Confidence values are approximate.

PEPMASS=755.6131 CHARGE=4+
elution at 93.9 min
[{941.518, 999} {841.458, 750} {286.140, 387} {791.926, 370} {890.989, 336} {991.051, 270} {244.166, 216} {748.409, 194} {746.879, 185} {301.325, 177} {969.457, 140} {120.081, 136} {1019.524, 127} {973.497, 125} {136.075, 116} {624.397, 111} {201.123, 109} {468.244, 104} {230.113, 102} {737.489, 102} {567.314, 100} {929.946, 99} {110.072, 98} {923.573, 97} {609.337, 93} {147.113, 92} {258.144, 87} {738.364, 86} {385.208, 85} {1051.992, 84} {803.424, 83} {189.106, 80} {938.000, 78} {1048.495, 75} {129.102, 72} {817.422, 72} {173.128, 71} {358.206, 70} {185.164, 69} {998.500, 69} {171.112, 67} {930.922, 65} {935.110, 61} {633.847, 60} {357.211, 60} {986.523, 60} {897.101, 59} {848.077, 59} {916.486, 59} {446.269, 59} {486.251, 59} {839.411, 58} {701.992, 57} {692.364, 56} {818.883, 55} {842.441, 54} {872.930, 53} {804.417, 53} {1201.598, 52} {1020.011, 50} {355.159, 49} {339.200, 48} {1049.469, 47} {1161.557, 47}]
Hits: {"ICDFGLARVADPDHDHTGFLTEYVATR": "90%"}
Mods: none
Theoretical neutral mass: 3018.4294 Da
Error: -2.0 ppm
Explained intensity: 15%
Bonds covered: 7 of 26
Measured neutral mass: 3018.423 Da
Order not fixed by the main ion series: D3-D11, P12-L20, V24-R27
Fragment assignments:
[{941.518, 999}[?] {841.458, 750}[?] {286.140, 387}[?] {791.926, 370}[?] {890.989, 336}[?] {991.051, 270}[?] {244.166, 216}[?] {748.409, 194}[?] {746.879, 185}[?] {301.325, 177}[?] {969.457, 140}[y26^3+] {120.081, 136}[immonium F] {1019.524, 127}[?] {973.497, 125}[?] {136.075, 116}[immonium Y] {624.397, 111}[?] {201.123, 109}[?] {468.244, 104}[y8-17^2+] {230.113, 102}[?] {737.489, 102}[?] {567.314, 100}[?] {929.946, 99}[y16^2+] {110.072, 98}[immonium H] {923.573, 97}[?] {609.337, 93}[y5] {147.113, 92}[?] {258.144, 87}[?] {738.364, 86}[y6] {385.208, 85}[?] {1051.992, 84}[?] {803.424, 83}[?] {189.106, 80}[a2] {938.000, 78}[?] {1048.495, 75}[?] {129.102, 72}[?] {817.422, 72}[?] {173.128, 71}[?] {358.206, 70}[?] {185.164, 69}[?] {998.500, 69}[?] {171.112, 67}[?] {930.922, 65}[?] {935.110, 61}[y25^3+] {633.847, 60}[?] {357.211, 60}[?] {986.523, 60}[?] {897.101, 59}[?] {848.077, 59}[?] {916.486, 59}[?] {446.269, 59}[y4] {486.251, 59}[?] {839.411, 58}[y7] {701.992, 57}[?] {692.364, 56}[?] {818.883, 55}[?] {842.441, 54}[?] {872.930, 53}[?] {804.417, 53}[?] {1201.598, 52}[?] {1020.011, 50}[?] {355.159, 49}[?] {339.200, 48}[?] {1049.469, 47}[?] {1161.557, 47}[b11]]

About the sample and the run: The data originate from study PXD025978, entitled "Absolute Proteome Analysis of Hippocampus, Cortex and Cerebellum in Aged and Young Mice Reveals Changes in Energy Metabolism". Organism: Mus musculus. Conditions of this sample: strain: C57BL/10J; extract: SDS lysate, MED FASP LysC and trypsin digest. The digestion used trypsin. Run on Q Exactive HF, fragmented with HCD.